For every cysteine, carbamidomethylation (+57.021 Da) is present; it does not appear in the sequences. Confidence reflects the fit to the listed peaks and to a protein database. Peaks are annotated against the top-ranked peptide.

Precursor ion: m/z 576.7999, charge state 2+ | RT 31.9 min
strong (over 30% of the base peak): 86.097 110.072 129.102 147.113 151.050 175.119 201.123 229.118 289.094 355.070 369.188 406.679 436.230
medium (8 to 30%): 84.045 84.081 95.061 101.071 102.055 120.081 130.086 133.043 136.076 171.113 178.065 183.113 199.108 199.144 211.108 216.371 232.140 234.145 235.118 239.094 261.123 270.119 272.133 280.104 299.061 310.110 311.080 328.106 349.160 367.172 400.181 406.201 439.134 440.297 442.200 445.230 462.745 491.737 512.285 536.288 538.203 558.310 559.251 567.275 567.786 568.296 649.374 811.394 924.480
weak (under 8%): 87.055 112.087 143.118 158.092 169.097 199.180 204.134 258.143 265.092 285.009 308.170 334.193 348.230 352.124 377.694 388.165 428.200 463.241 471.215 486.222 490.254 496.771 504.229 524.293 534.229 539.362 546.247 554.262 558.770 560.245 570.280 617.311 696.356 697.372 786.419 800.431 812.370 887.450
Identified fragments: 270.119 is y3 +HGG, 367.172 is y4 +P, 504.229 is y5 +H, 617.311 is y6 +L, 377.694 is y7^2+ +H, 811.394 is y8 +G, 406.201 is y8^2+, 924.480 is y9 +I, 462.745 is y9^2+, 512.285 is y10^2+ +V, 229.118 is b2 +(+42.01)-SV, 536.288 is b5 +IGH, 649.374 is b6 +L, 786.419 is b7 +H, 349.160 is y4-H2O, 211.108 is b2-H2O, 102.055 is a1, 201.123 is a2, 567.786 is precursor-H2O^2+, 568.296 is precursor-NH3^2+, 308.170 is int IGH, 445.230 is int GHLH, 86.097 is Imm-L/I, 110.072 is Imm-H
Candidate peptides:
#1 (+42.01)-SVIGHLHPHGG (confidence 80%)
#2 another sequence or form (confidence 20%)

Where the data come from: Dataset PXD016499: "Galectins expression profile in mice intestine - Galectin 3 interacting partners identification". Sample origin: Mus musculus. Conditions of this sample: strain: C57BL/6; material: jejunum enterocytes. Proteins were subjected to digestion with trypsin. The fragmentation method was HCD.